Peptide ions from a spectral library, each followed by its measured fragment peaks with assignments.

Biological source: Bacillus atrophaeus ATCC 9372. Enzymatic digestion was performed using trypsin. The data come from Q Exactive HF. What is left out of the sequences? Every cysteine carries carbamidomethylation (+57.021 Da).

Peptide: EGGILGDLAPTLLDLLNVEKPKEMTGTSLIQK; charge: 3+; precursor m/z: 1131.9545
244.09 221 b3
286.14 126 internal-LGD
311.17 411
329.18 390 a4
339.17 359 b4-18
341.22 67 internal-LLN
357.18 407 b4
388.25 85 y3
424.25 71 y8^2
425.24 96
442.26 177 a5
452.25 190 b5-18
470.26 211 b5
499.28 87
509.27 70 b6-18
511.22 57
540.30 88 internal-PTLLD
596.31 59
624.30 242 b7-18
625.29 58
642.32 131 b7
695.33 63
713.34 105
727.40 58 a8
737.37 102 b8-18
755.39 105 b8
781.42 58
798.43 76 a9
808.42 82 b9-18
826.43 167 b9
978.52 71 y9
979.56 79
1015.06 101 y18^2
1058.55 58
1073.07 76
1108.59 98
1129.12 66 y20^2
1147.61 75
1186.63 60
1236.69 74
1237.68 79
1276.21 186 y23-17^2
1277.19 119
1284.70 999 y23^2
1315.69 61 y12-17
1320.24 406 y24^2
1320.72 583
1332.72 359 y12
1333.71 244
1376.81 137 y25^2
1377.29 249
1378.81 68
1434.28 161 y26^2
1454.27 99 y27-17^2
1460.82 127 y13
1461.79 94
1462.79 554 y27^2
1465.21 63
1519.33 195 y28^2
1589.83 116 y14
1590.84 125 y14 13C
1802.95 91 y16
2029.08 60
2144.14 64 y19
Est. probability: 0.99

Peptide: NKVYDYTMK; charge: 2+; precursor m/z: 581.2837
84.08 708 immonium K-17
86.10 868
118.97 254
120.08 389
129.10 975 y1-18
131.12 430
147.11 888 y1
175.12 321
184.11 240
209.09 512
226.12 473 b2-17
242.15 341
243.15 264 b2
248.16 817
258.19 218
277.34 238
395.23 336
396.23 999
434.25 270
542.26 402 y4
687.33 241
790.39 394
820.35 894 y6
919.42 697 y7
Est. probability: 0.99

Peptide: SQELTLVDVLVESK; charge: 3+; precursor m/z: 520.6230
120.08 196
129.10 289 y1-18
130.06 101
130.09 128 y1-17
136.08 299
147.11 223 y1
149.04 127
167.06 250
185.16 285 internal-LV-28
187.11 361 internal-VD-28
187.14 75 internal-LT-28
199.07 83 b2-17
201.12 94 internal-VE-28
213.16 228 internal-LV
215.10 411 internal-VD
215.14 167 internal-LT
216.10 354 b2
216.13 95 y2-18
229.12 104 internal-VE
234.14 719 y2
249.16 84
260.20 72
261.12 86
281.05 84
299.06 733
300.06 791
301.06 262
308.16 107
314.17 90 internal-VDV
326.17 118 internal-ELT-18
328.12 73 b3-17
328.19 363 internal-LVD
344.18 87 internal-ELT
344.98 130
345.13 267
345.18 452
346.97 101
360.03 189
363.19 401 y3
371.19 83 internal-QEL
411.15 70
416.04 233
417.03 127
427.26 160 internal-LVDV
428.17 70
430.23 90 a4
441.20 75 b4-17
458.22 239 b4
462.26 889 y4
523.25 185
524.24 171
541.26 516 b5-18
559.27 232 b5
575.34 972 y5
636.33 126
654.35 339 b6-18
655.34 161
672.36 270 b6
674.41 372 y6
762.47 80
771.42 100 b7
789.43 999 y7
886.44 128 b8
888.49 162
Est. probability: 0.99